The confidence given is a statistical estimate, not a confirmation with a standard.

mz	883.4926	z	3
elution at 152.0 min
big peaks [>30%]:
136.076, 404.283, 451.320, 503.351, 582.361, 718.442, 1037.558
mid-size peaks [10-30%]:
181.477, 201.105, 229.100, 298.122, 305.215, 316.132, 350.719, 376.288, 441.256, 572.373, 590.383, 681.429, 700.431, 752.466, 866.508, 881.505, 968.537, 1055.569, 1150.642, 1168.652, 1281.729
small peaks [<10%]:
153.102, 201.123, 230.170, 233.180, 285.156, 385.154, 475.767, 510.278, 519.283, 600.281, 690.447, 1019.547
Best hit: [TMTpro]-VVSQYSSLLSPMSVNAVMK[TMTpro] 0.99
Modified residues: a TMTpro tag on the N-terminus and a TMTpro tag on K19
Formula: C105[13C]14H200N24[15N]4O34S2
Precursor mass error: -0.5 ppm
Share of listed intensity explained: 86%
Bond coverage: 14 of 18
Stretches of unproven order: S10-V14
Identified fragments: Y immonium 136.076 | int. PM-CO 201.105 | int. SL 201.123 | int. PM 229.100 | int. VNA 285.156 | int. SPM-H2O 298.122 | intact tag 305.215 | int. SPM 316.132 | a1 376.288 | b1 404.283 | y1 451.320 | b2 503.351 | b3-H2O 572.373 | y2 582.361 | b3 590.383 | int. PMSVNA 600.281 | y3 681.429 | a4 690.447 | b4-H2O 700.431 | b4 718.442 | y4 752.466 | y5 866.508 | b5 881.505 | b6 968.537 | b7-H2O 1037.558 | b7 1055.569 | b8-H2O 1150.642 | b8 1168.652 | b9 1281.729

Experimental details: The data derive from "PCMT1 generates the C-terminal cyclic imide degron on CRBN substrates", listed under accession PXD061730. Species in the dataset: Homo sapiens and Mus musculus. Experimental condition: run type: fraction series; material: hippocampus; tmt channels: wild type and Crbn knockout mice (4 each); fraction: 14. Proteolytic enzyme: trypsin. Fragment spectra were generated by HCD and measured on Orbitrap Eclipse.